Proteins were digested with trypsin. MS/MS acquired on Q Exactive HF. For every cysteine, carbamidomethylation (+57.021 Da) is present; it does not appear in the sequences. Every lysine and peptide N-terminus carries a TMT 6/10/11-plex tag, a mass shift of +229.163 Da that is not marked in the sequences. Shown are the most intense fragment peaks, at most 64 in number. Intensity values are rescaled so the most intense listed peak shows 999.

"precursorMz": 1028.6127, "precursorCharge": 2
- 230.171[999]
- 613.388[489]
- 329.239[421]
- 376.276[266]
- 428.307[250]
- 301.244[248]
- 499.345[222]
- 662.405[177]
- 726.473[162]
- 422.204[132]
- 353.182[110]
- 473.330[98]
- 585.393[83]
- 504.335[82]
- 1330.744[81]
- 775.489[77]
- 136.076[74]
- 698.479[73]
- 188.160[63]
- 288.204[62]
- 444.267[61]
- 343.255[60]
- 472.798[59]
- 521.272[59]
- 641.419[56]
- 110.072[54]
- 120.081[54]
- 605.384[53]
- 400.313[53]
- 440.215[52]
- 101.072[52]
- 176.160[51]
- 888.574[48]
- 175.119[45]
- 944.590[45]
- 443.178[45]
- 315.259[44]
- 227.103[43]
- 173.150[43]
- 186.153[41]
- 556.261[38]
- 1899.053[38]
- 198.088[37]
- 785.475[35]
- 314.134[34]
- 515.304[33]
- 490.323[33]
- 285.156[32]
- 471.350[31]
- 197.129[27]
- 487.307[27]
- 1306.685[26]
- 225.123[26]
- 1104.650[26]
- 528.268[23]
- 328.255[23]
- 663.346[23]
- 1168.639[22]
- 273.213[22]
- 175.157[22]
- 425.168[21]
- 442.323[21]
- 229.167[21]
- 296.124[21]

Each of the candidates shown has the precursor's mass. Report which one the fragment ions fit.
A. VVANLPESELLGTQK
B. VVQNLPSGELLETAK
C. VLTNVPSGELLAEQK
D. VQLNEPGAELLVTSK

A.

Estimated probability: 0.99
Marked peaks: 230.171 is intact tag, 613.388 is b4, 329.239 is b1, 376.276 is y1, 428.307 is b2, 301.244 is a1, 499.345 is b3, 662.405 is y4, 726.473 is b5, 585.393 is a4, 504.335 is y2, 1330.744 is y10, 775.489 is y5, 698.479 is a5, 605.384 is y3, 400.313 is a2, 101.072 is imm(Q), 888.574 is y6, 443.178 is int PESE, 227.103 is int PE, 556.261 is int PESEL, 314.134 is int PES, 285.156 is int VAN, 471.350 is a3, 487.307 is y2-NH3, 1104.650 is y8, 1168.639 is b9, 296.124 is int PES-H2O